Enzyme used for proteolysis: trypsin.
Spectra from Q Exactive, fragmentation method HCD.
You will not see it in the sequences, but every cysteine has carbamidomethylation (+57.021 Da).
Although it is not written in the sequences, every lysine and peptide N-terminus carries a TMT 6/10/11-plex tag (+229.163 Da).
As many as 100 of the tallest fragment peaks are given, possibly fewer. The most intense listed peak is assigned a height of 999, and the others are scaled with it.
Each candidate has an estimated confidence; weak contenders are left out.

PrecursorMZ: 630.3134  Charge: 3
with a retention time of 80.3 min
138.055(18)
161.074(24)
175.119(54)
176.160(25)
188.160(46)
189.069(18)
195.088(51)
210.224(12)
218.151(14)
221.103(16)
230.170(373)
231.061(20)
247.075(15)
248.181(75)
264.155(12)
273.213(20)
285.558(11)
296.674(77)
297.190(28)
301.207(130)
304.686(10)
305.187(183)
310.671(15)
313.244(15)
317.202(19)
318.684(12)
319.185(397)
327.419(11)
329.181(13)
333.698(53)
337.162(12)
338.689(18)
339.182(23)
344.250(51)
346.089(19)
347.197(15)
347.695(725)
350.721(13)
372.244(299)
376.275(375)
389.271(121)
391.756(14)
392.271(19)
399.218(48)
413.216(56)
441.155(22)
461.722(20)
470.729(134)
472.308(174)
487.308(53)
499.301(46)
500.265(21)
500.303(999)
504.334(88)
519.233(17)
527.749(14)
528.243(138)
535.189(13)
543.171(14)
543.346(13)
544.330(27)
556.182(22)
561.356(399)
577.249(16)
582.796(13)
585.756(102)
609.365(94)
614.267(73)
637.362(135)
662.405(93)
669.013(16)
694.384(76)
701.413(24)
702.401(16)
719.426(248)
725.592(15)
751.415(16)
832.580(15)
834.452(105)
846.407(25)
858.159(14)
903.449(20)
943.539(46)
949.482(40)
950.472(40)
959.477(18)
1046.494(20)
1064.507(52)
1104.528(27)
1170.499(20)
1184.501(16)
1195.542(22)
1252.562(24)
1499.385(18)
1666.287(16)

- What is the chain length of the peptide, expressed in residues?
  14 residues in total.

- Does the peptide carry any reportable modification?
  No, nothing to report.

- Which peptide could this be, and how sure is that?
  AAQHGMDDDGTGQK, 99%

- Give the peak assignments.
  376.275,y1
504.334,y2
561.356,y3
662.405,y4
719.426,y5
834.452,y6
949.482,y7
1064.507,y8
1195.542,y9
1252.562,y10
301.207,b1
372.244,b2
500.303,b3
637.362,b4
319.185,b4^2+
694.384,b5
347.695,b5^2+
413.216,b6^2+
470.729,b7^2+
528.243,b8^2+
1170.499,b9
585.756,b9^2+
614.267,b10^2+
487.308,y2-17
543.346,y3-18
544.330,y3-17
701.413,y5-18
702.401,y5-17
1046.494,y8-18
310.671,b4-17^2+
338.689,b5-18^2+
339.182,b5-17^2+
461.722,b7-18^2+
519.233,b8-18^2+
273.213,a1
344.250,a2
472.308,a3
609.365,a4
161.074,int GM-28
189.069,int GM
195.088,int HG
231.061,int DD
247.075,int MD
337.162,int AQH
346.089,int DDD
441.155,int HGMD
230.170,whole tag

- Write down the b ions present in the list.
  b1, b2, b3, b4, b5, b6, b7, b8, b9 and b10.